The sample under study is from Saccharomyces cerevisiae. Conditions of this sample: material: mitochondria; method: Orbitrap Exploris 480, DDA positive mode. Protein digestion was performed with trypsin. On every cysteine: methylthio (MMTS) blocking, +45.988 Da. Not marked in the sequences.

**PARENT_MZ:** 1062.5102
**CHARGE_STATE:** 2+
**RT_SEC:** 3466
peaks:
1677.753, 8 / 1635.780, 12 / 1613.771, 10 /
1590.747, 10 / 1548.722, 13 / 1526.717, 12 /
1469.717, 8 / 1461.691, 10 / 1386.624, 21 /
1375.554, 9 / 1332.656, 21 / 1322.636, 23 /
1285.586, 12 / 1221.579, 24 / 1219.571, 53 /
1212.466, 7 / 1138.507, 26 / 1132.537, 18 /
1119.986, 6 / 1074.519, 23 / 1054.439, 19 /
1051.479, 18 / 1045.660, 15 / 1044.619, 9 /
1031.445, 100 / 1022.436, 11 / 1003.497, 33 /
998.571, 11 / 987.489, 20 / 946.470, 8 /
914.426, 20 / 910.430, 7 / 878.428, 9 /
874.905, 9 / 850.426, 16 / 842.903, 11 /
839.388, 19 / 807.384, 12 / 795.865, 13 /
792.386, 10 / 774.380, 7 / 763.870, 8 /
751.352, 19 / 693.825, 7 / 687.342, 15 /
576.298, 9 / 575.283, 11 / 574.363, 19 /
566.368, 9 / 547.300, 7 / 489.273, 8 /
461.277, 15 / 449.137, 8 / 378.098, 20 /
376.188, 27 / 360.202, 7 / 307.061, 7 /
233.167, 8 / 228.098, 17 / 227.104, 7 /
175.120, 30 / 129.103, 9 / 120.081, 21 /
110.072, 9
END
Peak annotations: 175.120 y1 +R, 360.202 y3 +GQ, 575.283 y5 +SQ, 946.470 y9, 1003.497 y10 +G, 1132.537 y11 +E, 1219.571 y12 +S, 1332.656 y13 +I, 1461.691 y14 +E, 1548.722 y15 +S, 1635.780 y16 +S, 376.188 b3 +FLD, 489.273 b4 +L, 576.298 b5 +S, 792.386 b7 +SE, 1322.636 b13, 774.380 b7-H2O, 233.167 a2, 461.277 a4, 120.081 immonium F
Best candidate: FLDLSSEISEGGSNLSQGQR
Match confidence: 0.99
Error: -3.4 ppm; Explained intensity: 35%; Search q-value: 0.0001; Taxon: Saccharomyces cerevisiae; Neutral mass: 2123.006 Da